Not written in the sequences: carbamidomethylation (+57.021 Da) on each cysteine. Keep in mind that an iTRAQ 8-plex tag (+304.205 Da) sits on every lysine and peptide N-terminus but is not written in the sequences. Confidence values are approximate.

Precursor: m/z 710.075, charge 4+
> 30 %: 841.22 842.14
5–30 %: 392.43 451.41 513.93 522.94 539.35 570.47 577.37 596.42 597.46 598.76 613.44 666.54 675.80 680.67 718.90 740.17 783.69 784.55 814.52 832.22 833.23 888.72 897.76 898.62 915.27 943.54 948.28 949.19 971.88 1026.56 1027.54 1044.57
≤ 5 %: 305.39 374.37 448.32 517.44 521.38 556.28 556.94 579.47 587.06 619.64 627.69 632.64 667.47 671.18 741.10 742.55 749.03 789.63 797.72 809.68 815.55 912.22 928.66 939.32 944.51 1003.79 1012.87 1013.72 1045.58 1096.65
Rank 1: SFGW(diox)ETLDSFM(ox)QHDVQELCR
Conf.: 0.80
Other candidates: SFGW(diox)ETLDSFMQH(ox)DVQELCR 0.05
Too few site-determining ions to place the modification firmly.
Precursor neutral mass: 2836.271 Da
Interpreted peaks (top candidate): 841.22 y13(2+), 897.76 y14(2+), 783.69 y12(2+), 596.42 b3, 948.28 y15(2+), 740.17 y11(2+), 522.94 y12(3+) or b6(2+), 1026.56 b6-H2O, 539.35 b2, 1044.57 b6, 943.54 b5, 597.46 b3 iso1, 814.52 b4, 666.54 y10(2+), 577.37 y4, 392.43 b1, 1027.54 b6-H2O iso1, 1045.58 b6 iso1, 944.51 b5 iso1, 815.55 b4 iso1, 521.38 b2-H2O, 448.32 y3

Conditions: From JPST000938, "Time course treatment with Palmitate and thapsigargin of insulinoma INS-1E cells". The sample under study is from Rattus rattus. The sample: material: INS-1E insulinoma cells; strain: INS-1E. Protease for the digest: trypsin. Acquisition details: instrument LTQ Orbitrap Velos, fragmentation CID. Fragments were measured at unit resolution, so match them within 0.5 m/z.